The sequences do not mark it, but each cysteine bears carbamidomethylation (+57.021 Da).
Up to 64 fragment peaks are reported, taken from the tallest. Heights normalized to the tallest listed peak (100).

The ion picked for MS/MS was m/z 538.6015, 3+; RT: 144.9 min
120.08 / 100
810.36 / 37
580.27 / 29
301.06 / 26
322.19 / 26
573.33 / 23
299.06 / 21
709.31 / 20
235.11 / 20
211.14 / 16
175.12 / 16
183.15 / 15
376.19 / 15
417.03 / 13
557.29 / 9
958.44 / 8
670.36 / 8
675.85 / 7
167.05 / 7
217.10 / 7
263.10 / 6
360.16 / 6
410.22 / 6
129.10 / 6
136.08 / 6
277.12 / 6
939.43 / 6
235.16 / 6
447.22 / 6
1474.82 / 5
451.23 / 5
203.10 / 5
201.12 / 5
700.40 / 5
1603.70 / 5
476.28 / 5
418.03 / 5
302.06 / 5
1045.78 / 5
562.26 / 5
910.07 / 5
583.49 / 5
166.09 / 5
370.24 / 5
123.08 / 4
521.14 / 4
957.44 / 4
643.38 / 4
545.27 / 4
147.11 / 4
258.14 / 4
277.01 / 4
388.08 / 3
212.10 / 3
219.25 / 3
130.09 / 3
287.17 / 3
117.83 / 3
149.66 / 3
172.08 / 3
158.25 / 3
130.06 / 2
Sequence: FDLAPLFTEEEFR (prob. 99%)
Modified residues: none
Molecular formula: C76H108N16O23
Monoisotopic mass: 1612.7773 Da
Bond coverage: 9 of 12
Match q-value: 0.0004
Organism: Mytilus edulis
Residues the ladder does not order: F1-D2, P5-F7
Matched peaks: 120.08 is Imm-F, 810.36 is y6, 580.27 is y4, 322.19 is y2, 709.31 is y5, 235.11 is a2, 211.14 is PL internal, 175.12 is y1, 183.15 is PL-CO internal, 376.19 is b3, 263.10 is b2, 277.12 is EF internal, 447.22 is b4, 451.23 is y3, 562.26 is y4-H2O

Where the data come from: Species: Mytilus edulis. Digest: trypsin. Instrument for these spectra: Q Exactive.